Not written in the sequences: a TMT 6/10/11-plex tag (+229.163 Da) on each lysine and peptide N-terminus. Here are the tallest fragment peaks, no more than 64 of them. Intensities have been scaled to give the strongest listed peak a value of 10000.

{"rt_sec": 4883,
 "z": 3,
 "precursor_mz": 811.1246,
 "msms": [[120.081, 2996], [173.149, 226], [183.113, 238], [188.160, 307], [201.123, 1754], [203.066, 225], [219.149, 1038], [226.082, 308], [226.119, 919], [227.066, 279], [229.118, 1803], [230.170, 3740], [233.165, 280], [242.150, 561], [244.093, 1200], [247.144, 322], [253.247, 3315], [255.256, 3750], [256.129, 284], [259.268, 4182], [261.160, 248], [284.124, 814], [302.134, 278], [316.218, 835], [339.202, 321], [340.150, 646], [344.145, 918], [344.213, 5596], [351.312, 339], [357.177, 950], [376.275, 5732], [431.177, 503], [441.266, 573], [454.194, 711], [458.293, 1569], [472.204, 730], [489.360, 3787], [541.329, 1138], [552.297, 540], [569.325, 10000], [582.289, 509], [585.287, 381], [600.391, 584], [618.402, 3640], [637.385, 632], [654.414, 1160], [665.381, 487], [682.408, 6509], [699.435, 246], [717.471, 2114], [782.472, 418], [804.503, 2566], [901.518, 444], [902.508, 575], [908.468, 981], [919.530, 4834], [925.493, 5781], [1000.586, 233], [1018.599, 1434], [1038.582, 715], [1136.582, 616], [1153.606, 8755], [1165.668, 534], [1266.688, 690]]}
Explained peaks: y(1) at 376.275, y(2) at 489.360, y(3) at 618.402, y(4) at 717.471, y(5) at 804.503, y(6) at 919.530, y(7) at 1018.599, y(8) at 1165.668, b(1) at 344.213, b(2) at 441.266, b(3) at 569.325, b(4) at 682.408, b(6) at 925.493, b(7) at 1038.582, b(8) at 1153.606, b(9) at 1266.688, y(3)-H2O at 600.391, y(6)-H2O at 901.518, y(6)-NH3 at 902.508, y(7)-H2O at 1000.586, b(3)-NH3 at 552.297, b(4)-NH3 at 665.381, b(6)-NH3 at 908.468, b(8)-NH3 at 1136.582, a(1) at 316.218, a(3) at 541.329, a(4) at 654.414, internal-DL-CO at 201.123, internal-N(deam)S at 203.066, internal-FV-CO at 219.149, internal-PQ at 226.119, internal-DL at 229.118, internal-IF-CO at 233.165, internal-QL at 242.150, internal-QD at 244.093, internal-FV at 247.144, internal-IF at 261.160, internal-VN(deam)S-H2O at 284.124, internal-VN(deam)S at 302.134, internal-PQL at 339.202, internal-DLD at 344.145, internal-LQD at 357.177, internal-N(deam)SVE at 431.177, internal-QDLD at 472.204, internal-PQLQD at 582.289, Imm-F at 120.081, intact tag at 230.170
Rank 1: NPQLQDLDIFVN(deam)SVEIK
Certainty: 99%
Other candidates: none
Formula: C104[13C]8H181N23[15N]2O34; Monoisotopic mass: 2430.3412 Da; Bonds covered: 15 of 16; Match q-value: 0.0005; Observed mass: 2430.352 Da; Order taken from the database: Q5-D6

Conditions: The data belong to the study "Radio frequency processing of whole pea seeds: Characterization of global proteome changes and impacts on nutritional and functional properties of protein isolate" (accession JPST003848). The sample was sourced from Lathyrus oleraceus subsp. oleraceus. Sample conditions: material: seed protein isolate. For digestion, trypsin was used. Instrument of acquisition: Q Exactive.